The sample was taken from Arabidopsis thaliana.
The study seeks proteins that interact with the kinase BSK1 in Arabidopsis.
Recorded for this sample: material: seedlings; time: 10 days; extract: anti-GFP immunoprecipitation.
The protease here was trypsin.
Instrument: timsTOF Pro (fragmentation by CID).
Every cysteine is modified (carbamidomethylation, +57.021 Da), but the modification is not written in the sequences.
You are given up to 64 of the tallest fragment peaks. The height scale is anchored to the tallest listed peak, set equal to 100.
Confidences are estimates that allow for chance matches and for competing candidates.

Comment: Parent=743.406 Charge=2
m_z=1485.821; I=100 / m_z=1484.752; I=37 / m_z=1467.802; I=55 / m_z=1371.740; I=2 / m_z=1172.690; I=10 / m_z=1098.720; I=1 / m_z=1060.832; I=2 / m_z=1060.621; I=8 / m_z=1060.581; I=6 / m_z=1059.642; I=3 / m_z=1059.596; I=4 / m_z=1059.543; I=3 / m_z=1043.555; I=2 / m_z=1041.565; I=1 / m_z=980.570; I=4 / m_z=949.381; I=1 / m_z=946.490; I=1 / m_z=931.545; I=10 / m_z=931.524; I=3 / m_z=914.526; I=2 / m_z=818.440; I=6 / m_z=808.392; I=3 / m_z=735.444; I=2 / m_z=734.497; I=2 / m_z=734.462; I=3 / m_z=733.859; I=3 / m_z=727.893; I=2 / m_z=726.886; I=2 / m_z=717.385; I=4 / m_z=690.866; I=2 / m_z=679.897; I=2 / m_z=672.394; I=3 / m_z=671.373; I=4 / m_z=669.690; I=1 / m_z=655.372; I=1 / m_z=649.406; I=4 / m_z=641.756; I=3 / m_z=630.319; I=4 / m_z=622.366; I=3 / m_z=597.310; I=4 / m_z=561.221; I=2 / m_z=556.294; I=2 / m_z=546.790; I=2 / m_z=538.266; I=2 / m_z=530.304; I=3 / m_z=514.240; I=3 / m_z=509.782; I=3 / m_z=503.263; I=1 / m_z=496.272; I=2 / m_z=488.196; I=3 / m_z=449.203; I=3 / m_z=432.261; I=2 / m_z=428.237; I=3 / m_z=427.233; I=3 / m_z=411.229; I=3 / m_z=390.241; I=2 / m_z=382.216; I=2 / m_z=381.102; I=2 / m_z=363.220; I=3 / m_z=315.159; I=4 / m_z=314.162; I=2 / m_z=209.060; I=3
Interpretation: QNAIQLEEKEKR
Match confidence: 90%
Modifications: none | Molecular formula: C62H108N20O22 | Monoisotopic mass: 1484.7947 Da | Matched intensity: 39% | Cleavages seen: 6 of 11 | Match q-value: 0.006 | Residues whose order the peaks leave open: Q1-N2, E7-K9, E10-R12
Marked peaks:
432.261: y3
818.440: y6
931.524: y7
1059.596: y8
530.304: y8 2+
1172.690: y9
622.366: y10 2+
427.233: b4
671.373: y5-H2O
1041.565: y8-H2O
538.266: b5-NH3
1485.821: p